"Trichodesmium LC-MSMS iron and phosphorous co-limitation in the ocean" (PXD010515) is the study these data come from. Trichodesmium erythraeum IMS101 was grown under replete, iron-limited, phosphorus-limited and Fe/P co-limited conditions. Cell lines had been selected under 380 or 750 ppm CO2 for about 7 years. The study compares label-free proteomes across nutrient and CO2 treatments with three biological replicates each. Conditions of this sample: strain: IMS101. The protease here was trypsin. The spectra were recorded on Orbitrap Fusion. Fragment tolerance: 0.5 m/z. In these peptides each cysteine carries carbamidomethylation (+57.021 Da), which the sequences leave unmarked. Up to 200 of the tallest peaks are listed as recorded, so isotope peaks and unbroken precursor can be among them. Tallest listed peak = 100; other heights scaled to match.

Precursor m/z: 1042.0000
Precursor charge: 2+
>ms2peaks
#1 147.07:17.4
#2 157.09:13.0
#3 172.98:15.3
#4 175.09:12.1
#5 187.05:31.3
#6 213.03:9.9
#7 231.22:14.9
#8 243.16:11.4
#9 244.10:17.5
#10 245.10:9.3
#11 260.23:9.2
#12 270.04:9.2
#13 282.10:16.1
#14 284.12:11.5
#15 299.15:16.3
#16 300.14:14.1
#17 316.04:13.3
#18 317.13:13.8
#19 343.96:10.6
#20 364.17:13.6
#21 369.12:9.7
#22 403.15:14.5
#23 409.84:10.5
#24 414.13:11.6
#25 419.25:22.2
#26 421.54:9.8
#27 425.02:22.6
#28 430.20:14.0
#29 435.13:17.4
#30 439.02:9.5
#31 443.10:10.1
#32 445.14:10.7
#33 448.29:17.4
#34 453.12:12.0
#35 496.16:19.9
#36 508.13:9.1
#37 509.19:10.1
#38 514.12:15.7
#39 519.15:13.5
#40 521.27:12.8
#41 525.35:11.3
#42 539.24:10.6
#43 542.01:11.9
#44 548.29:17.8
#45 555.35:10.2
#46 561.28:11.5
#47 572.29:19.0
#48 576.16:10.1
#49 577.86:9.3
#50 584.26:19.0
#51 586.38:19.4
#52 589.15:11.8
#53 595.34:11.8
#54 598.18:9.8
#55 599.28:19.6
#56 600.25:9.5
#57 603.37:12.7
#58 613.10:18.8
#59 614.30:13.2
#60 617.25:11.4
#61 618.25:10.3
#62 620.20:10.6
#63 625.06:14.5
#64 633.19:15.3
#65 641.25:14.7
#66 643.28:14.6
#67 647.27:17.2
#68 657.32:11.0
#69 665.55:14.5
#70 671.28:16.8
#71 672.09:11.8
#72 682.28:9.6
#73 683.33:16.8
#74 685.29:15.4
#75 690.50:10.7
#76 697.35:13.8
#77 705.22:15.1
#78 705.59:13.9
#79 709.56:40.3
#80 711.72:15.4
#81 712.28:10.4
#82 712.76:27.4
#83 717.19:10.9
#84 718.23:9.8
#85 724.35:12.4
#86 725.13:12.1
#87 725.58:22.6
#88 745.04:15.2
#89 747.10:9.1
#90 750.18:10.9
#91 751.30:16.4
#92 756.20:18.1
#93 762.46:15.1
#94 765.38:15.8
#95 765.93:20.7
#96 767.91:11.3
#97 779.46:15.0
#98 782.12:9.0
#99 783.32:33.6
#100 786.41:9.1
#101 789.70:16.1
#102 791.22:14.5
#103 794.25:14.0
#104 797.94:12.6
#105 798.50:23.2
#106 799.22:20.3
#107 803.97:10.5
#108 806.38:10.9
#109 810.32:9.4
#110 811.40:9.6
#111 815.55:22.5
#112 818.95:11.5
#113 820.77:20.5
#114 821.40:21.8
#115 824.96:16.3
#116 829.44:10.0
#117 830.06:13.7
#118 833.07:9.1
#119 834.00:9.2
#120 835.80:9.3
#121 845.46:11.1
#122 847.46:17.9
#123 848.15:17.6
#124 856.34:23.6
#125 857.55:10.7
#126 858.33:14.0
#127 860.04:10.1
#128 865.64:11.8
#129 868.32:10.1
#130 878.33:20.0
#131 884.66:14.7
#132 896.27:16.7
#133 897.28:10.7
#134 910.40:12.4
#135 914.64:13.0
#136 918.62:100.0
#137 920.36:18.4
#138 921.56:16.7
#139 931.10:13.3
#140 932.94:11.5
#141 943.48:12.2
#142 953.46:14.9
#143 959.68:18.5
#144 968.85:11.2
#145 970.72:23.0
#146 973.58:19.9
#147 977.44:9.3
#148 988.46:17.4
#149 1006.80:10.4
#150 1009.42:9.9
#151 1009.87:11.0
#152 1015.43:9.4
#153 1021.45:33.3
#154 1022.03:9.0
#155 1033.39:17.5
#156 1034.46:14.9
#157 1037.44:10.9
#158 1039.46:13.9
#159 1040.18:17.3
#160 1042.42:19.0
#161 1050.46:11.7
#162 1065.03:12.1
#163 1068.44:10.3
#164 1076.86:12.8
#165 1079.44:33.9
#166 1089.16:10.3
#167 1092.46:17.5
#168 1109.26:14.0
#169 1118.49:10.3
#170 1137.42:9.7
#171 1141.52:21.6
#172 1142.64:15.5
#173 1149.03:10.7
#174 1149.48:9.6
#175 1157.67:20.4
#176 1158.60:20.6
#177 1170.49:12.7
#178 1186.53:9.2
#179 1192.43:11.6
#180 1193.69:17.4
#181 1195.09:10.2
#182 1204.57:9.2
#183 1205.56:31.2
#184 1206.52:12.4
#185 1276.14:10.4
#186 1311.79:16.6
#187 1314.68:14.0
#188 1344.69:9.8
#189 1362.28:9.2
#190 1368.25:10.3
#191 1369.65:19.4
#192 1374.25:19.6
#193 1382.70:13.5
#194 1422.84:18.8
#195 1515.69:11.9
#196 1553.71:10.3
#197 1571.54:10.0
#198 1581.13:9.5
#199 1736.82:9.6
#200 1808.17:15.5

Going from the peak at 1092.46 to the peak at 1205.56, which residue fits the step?
Observed difference: 113.10. Matching residue: leucine or isoleucine (L/I). Residue mass: 113.08.

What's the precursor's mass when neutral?
The neutral mass is 2081.985 Da, from (m/z − 1.00728) × 2.

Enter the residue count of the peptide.
A total of 18 residues.

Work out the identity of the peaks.
y1-H2O at 157.09; y1 at 175.09; a2 at 187.05; a3 at 316.04; y3 at 435.13; b4 at 445.14; b5-H2O at 514.12; y5 at 620.20; b6-H2O at 643.28; y6-H2O at 765.38; y6 at 783.32; b8 at 878.33; y7 at 920.36; y8 at 1021.45; y9 at 1092.46; y10 at 1205.56; y10 isotope at 1206.52

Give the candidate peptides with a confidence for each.
1) TLETSEGCIATHYNAIFR | 99%

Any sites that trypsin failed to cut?
It has none.

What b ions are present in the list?
b4 and b8.

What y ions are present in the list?
y1, y3, y5, y6, y7, y8, y9 and y10.